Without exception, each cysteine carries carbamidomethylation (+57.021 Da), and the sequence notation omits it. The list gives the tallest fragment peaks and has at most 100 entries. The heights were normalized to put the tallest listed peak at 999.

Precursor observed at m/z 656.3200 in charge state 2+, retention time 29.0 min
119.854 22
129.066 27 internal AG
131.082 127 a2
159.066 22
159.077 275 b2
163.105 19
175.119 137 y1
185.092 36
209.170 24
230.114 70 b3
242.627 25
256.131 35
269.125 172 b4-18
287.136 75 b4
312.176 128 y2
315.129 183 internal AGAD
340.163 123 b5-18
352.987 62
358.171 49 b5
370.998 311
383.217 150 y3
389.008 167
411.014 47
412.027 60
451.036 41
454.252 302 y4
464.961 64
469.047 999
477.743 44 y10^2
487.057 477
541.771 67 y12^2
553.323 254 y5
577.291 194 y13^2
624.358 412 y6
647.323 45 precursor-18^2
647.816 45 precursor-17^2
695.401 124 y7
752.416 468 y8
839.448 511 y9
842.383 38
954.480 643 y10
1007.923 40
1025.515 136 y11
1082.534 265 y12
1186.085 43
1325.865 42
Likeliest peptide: SAAGADSGAAVAAHR 0.90
Molecular formula: C52H86N20O20 | Monoisotopic mass: 1310.6327 Da | Mass error: -5.5 ppm | Cleavages seen: 13 of 14 | Stretches of unproven order: S1-A2

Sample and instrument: The specimen is from Homo sapiens. Tandem mass spectra were obtained by HCD.